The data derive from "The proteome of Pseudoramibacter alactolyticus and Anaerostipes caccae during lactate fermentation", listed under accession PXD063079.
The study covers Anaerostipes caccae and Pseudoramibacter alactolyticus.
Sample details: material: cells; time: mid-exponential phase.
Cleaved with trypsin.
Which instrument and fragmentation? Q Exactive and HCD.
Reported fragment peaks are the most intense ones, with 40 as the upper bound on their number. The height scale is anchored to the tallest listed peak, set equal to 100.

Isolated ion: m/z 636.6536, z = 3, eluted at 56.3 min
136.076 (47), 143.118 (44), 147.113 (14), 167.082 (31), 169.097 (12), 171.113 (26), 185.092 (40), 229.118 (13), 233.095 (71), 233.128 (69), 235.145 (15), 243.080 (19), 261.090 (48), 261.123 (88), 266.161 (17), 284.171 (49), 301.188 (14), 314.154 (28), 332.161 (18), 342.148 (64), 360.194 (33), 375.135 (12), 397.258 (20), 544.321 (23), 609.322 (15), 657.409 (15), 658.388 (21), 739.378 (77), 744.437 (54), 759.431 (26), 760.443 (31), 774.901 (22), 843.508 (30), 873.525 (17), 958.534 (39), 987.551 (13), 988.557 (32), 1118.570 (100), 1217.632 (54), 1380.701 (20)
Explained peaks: y1 147.11, y2 284.17, y3 397.26, y4 544.32, y5 657.41, y6 744.44, y7 843.51, y8 958.53, y9 1118.57, y10 1217.63, y10++ 609.32, y11 1380.70, y12++ 739.38, y13++ 774.90, b2 261.09, y2-H2O 266.16, b2-H2O 243.08, b3-H2O 342.15, a2 233.10, a3 332.16, internal VA-CO 143.12, internal AP 169.10, internal VA 171.11, internal PY-CO 233.13, internal PY 261.12, internal PYV 360.19, internal VC[+57.0215]D 375.14, imm Y 136.08
Leading candidate: EMVAPYVC[+57.0215]DVSLFLHK
Confidence in the match: near certain
Chemical formula: C87H134N20O24S2 | Precursor error: +3.6 ppm